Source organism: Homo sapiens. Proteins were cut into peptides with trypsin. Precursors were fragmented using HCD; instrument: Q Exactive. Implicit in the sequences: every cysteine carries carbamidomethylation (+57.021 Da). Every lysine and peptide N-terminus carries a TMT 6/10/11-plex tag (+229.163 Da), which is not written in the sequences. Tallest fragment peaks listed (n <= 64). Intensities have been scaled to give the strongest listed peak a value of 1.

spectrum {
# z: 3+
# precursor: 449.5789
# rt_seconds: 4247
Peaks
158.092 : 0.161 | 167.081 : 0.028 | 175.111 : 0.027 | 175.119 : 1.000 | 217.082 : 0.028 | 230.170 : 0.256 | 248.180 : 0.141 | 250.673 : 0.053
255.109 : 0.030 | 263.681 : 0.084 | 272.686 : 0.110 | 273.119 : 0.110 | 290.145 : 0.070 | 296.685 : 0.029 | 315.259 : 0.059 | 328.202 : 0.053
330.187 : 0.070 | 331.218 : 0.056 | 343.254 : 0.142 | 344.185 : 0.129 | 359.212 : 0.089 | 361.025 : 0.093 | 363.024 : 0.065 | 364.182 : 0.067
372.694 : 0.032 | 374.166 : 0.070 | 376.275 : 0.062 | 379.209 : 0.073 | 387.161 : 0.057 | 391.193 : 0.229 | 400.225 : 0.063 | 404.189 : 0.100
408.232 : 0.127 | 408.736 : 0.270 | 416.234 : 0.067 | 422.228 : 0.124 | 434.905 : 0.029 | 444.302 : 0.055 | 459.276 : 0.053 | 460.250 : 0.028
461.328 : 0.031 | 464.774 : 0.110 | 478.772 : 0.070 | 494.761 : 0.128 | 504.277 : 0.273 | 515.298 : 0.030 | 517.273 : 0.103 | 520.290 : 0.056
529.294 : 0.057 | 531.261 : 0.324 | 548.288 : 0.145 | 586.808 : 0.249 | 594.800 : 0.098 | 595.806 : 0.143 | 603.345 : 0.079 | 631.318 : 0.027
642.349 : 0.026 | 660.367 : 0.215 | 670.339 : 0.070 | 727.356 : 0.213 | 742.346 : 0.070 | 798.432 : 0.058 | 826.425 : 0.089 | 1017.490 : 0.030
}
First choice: EGDRGVITDR (high)
PTMs: only the fixed ones
Molecular formula: C52[13C]4H96N17[15N]O20
Precursor mass error: -0.3 ppm
Matched intensity: 66%
Cleavages seen: 9 of 9
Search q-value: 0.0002
Protein match: SAFB-like transcription modulator (SLTM, Q9NWH9)
Species: Homo sapiens
Precursor neutral mass: 1345.715 Da
Order not fixed by the main ion series: none
Explained peaks: 158.092 is y1-17, 175.119 is y1, 217.082 is internal-TD, 230.170 is tag ion, 273.119 is y2-17, 290.145 is y2, 331.218 is a1, 344.185 is b4(2+), 359.212 is b1, 364.182 is b5-17(2+), 372.694 is b5(2+), 374.166 is y3-17, 391.193 is y3, 400.225 is y7-17(2+), 408.736 is y7(2+), 416.234 is b2, 422.228 is b6(2+), 478.772 is b7(2+), 494.761 is y9(2+), 504.277 is y4, 520.290 is b8-18(2+), 529.294 is b8(2+), 531.261 is b3, 586.808 is b9(2+), 603.345 is y5, 660.367 is y6, 670.339 is b4-17, 727.356 is b5-17, 826.425 is b6-17